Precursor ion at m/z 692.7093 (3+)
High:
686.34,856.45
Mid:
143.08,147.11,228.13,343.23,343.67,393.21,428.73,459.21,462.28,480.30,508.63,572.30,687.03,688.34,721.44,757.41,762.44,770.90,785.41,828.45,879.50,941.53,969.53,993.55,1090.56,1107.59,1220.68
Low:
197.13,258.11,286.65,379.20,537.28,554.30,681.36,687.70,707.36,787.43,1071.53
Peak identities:
ion	m/z
y1	147.11
y3	343.23
y4	480.30
y6	721.44
y8	879.50
y9	993.55
y10	1107.59
y10 2+	554.30
y11	1220.68
b3	459.21
b4	572.30
b4 2+	286.65
b5	686.34
b5 2+	343.67
b6	785.41
b6 2+	393.21
b7	856.45
b7 2+	428.73
b8	969.53
y4-H2O	462.28
y10-NH3	1090.56
a6	757.41
a7	828.45
a8	941.53
p-NH3 3+	687.03
PV internal	197.13
IN internal	228.13
Top candidate: (cam)-RNMINVALNNGTLQHPVK, probability 70%
Neutral mass: 2075.106 Da

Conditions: Experimental condition: method: data-dependent acquisition. For digestion, trypsin was used. Fragmentation technique: HCD.